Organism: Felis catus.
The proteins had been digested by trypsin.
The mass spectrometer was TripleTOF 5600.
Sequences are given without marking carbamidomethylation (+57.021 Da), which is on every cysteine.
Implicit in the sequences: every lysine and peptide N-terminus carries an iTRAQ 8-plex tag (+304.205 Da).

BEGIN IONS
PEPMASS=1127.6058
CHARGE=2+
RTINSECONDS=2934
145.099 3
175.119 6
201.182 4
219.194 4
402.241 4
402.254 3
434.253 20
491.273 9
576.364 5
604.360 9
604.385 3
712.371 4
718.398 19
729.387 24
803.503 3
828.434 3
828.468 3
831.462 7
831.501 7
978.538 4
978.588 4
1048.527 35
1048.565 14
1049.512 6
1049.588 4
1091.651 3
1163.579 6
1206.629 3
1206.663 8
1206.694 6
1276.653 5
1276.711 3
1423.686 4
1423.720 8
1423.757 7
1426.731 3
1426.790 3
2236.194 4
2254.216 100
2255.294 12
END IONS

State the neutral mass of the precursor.
It comes to 2253.197 Da, via (m/z − 1.00728) × 2.

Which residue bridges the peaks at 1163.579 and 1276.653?
The gap is 113.074, which matches leucine or isoleucine (L/I), residue mass 113.084.

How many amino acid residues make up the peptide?
A total of 17 residues.

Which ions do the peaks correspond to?
175.119: y1 +R | 402.241: y3 +NL | 729.387: y6 +PTE | 828.468: y7 +V | 1048.527: y9 +GY | 1163.579: y10 +D | 1276.653: y11 +L | 1423.720: y12 +F | 712.371: y12++ | 434.253: b1 +E | 491.273: b2 +G | 604.360: b3 +I | 718.398: b4 +N | 831.501: b5 +I | 978.538: b6 +F | 1091.651: b7 +L | 1206.663: b8 +D | 1426.731: b10 +GY | 576.364: a3

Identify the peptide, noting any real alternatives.
EGINIFLDGYVPTENLR 0.99

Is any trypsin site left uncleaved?
No, none.

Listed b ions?
b1, b2, b3, b4, b5, b6, b7, b8 and b10.

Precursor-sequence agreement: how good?
Error in ppm: +1.0 (calculated m/z 1127.6047).